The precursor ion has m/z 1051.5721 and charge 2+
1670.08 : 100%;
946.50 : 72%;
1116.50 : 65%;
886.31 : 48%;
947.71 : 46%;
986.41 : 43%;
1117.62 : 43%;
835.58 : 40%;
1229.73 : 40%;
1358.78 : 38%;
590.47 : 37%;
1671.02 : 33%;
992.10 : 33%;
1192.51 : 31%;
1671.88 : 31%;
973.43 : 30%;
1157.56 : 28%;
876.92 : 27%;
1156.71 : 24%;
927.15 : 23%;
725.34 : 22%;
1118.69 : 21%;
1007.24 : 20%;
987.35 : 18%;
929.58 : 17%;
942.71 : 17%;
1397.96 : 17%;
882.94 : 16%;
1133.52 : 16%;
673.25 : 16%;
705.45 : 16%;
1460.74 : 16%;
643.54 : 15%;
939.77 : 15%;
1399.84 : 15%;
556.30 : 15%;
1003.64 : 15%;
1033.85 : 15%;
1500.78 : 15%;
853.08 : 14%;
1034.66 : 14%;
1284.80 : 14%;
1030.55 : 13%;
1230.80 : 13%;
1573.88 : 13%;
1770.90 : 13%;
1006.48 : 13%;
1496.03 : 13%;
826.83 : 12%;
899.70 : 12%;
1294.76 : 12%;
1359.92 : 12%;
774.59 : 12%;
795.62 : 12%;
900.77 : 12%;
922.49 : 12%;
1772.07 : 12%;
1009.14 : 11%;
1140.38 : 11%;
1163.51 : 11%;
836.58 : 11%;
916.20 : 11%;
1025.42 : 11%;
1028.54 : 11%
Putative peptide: FAITPLTEIAVQIDTDLNK - 99%
Error: -0.5 ppm
Matched intensity: 52%
Bond coverage: 11 of 18
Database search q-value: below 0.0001
Stretches of unproven order: F1-A2, P5-L6, A10-V11, T15-K19
Identified fragments: 590.47 [y5] | 705.45 [y6] | 946.50 [y8] | 1116.50 [y10] | 1229.73 [y11] | 1358.78 [y12] | 1670.08 [y15] | 835.58 [y15²⁺] | 1770.90 [y16] | 886.31 [y16²⁺] | 942.71 [y17²⁺] | 643.54 [b6] | 986.41 [b9] | 1156.71 [b11] | 1284.80 [b12] | 1397.96 [b13] | 929.58 [y8-NH3] | 1028.54 [y9-NH3] | 987.35 [b9 iso1] | 1117.62 [y10 iso1] | 1230.80 [y11 iso1] | 1359.92 [y12 iso1] | 1671.02 [y15 iso1] | 1772.07 [y16 iso1]

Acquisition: The study covers Bathymodiolus thermophilus and Bathymodiolus azoricus. Sample details: material: gill tissue. Enzymatic digestion was performed using trypsin. Fragment tolerance: 0.5 m/z.